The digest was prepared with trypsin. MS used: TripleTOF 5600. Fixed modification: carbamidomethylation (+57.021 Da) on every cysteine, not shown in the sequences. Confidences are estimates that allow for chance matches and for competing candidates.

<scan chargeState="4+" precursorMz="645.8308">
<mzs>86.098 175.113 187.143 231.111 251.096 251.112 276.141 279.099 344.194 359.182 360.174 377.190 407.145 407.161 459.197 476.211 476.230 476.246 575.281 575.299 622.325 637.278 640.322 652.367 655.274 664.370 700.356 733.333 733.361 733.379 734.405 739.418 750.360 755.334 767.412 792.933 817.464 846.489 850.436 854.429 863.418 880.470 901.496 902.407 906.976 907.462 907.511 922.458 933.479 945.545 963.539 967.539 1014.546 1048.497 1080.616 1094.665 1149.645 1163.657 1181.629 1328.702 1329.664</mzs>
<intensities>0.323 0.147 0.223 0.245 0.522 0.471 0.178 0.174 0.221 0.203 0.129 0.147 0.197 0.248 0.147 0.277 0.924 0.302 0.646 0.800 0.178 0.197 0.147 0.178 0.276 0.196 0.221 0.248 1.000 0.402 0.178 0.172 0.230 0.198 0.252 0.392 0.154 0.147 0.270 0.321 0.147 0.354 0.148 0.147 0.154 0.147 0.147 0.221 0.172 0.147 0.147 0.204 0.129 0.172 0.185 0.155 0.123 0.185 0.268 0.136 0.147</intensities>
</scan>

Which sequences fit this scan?
DYQFTILDVRPALDSLSAVWDR (confidence 0.99)

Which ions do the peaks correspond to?
86.098: immonium L/I | 279.099: b2 | 407.161: b3 | 459.197: y3-17 | 476.230: y3 | 575.299: y4 | 655.274: b5 | 733.361: y6 | 750.360: b6-18 | 792.933: y14^2+ | 850.436: y15^2+ | 863.418: b7-18 | 906.976: y16^2+ | 933.479: y8 | 963.539: y17^2+ | 1048.497: y9 | 1329.664: y12

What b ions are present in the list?
b2, b3 and b5.

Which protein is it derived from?
Holocytochrome c-type synthase (HCCS, P53701), residues 237 to 258.